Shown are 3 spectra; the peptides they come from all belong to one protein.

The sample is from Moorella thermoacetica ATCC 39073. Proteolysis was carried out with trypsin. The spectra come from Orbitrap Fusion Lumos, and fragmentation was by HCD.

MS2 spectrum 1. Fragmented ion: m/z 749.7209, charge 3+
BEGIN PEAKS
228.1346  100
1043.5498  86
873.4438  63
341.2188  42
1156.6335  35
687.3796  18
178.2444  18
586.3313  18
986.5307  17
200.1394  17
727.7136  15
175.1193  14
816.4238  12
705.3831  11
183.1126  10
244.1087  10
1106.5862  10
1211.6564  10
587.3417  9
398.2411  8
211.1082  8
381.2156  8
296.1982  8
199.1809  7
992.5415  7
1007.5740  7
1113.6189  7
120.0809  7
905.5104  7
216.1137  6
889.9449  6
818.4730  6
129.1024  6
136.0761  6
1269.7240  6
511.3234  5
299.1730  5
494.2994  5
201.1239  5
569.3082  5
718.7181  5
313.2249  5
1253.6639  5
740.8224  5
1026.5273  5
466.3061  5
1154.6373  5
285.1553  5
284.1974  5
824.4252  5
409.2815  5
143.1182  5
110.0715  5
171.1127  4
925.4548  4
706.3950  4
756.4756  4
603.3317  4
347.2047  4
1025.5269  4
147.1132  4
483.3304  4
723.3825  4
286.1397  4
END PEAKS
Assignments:
b2	228.1346
VAVA internal	341.2188
a2	200.1394
y1	175.1193
y12	1211.6564
b4	398.2411
b2-NH3	211.1082
b4-NH3	381.2156
y10	1007.5740
Imm-F	120.0809
y17^2	889.9449
b3	299.1730
y11-NH3^2	569.3082
y11	1154.6373
AIV internal	284.1974
y16^2	824.4252
Imm-H	110.0715
y18^2	925.4548
y7	756.4756
y4-NH3	483.3304
y14^2	723.3825
Best hit: QVAVAMSN[Deamidated]SFGFGGHNAAIVLR (strong)

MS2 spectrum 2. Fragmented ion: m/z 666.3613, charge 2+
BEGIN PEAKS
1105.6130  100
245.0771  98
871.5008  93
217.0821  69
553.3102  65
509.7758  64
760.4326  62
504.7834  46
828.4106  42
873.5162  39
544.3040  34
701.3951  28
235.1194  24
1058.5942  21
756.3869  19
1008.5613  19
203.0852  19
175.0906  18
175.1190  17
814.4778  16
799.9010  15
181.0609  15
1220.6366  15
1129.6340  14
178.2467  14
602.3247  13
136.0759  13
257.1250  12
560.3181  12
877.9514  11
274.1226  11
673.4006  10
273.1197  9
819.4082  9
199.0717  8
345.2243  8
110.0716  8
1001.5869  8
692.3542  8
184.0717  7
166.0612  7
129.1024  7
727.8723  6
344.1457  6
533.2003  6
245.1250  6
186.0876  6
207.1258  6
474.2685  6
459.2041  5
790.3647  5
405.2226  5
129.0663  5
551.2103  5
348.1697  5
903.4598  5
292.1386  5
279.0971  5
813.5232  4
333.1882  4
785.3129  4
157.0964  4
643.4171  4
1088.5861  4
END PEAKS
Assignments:
y7	760.4326
y8	873.5162
y10	1058.5942
b2	203.0852
a2	175.0906
y1	175.1190
y11	1129.6340
y5	560.3181
b3	274.1226
y6	673.4006
b5	459.2041
y3	333.1882
Best hit: MAAGQISINLGTR (very strong)

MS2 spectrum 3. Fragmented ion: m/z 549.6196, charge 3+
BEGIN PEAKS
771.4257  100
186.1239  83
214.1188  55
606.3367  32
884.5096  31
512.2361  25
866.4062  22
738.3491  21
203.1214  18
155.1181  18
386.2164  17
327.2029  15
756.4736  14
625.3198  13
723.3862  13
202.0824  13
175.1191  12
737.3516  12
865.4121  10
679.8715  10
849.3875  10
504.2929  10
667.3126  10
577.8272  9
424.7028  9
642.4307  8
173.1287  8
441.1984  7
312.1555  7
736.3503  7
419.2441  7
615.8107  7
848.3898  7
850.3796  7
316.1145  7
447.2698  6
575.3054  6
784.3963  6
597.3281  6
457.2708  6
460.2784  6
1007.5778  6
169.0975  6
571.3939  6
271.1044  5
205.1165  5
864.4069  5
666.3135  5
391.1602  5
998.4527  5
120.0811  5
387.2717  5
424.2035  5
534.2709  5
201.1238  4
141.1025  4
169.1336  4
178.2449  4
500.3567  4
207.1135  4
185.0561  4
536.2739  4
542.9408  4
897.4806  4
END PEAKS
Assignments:
y12^2	606.3367
y7	756.4736
y14^2	723.3862
b2	202.0824
y1	175.1191
y13^2	679.8715
y10^2	504.2929
y11^2	577.8272
y6	642.4307
y8^2	447.2698
y10	1007.5778
y5	571.3939
b3-H2O	271.1044
Imm-F	120.0811
y3	387.2717
y4	500.3567
b2-NH3	185.0561
Best hit: SNSFGFGGHNAAIVLR (very strong)

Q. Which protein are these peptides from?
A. 3-oxoacyl-[acyl-carrier-protein] synthase 2 (Moth_0950, Q2RJX3).

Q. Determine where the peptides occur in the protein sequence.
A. MAAGQISINLGTR (141-153), QVAVAMSNSFGFGGHNAAIVLR (388-409), SNSFGFGGHNAAIVLR (394-409).

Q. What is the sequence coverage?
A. 9% of the sequence (35 out of 411 residues).